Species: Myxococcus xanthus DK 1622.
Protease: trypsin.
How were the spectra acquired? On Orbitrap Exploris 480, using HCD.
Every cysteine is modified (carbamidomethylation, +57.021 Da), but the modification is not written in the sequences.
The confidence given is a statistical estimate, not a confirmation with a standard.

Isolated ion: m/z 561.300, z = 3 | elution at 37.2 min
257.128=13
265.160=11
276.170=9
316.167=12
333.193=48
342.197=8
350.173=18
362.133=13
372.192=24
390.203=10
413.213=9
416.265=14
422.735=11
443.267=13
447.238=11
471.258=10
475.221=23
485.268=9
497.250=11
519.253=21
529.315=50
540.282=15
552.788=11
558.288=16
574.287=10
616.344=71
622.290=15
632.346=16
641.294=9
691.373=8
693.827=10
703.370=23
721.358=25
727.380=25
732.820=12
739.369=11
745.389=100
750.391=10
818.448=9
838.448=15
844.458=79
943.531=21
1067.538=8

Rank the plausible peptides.
ELFVSYVVESPVWK (99%)

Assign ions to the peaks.
333.193 = y2; 529.315 = y4; 265.160 = y4(2+); 616.344 = y5; 745.389 = y6; 844.458 = y7; 422.735 = y7(2+); 943.531 = y8; 390.203 = b3; 739.369 = b6; 316.167 = y2-NH3; 727.380 = y6-H2O; 372.192 = b3-H2O; 471.258 = b4-H2O; 558.288 = b5-H2O; 721.358 = b6-H2O; 350.173 = VSY internal

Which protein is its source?
DUF4139 domain-containing protein (MXAN_0657, Q1DEJ8), residues 203 to 216.

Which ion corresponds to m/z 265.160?
At m/z 265.160 the ion is y4(2+), which denotes the last 4 residues (PVWK), charge 2+.

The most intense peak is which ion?
For m/z 745.389, the assignment is y6: the last 6 residues (ESPVWK), charge 1+.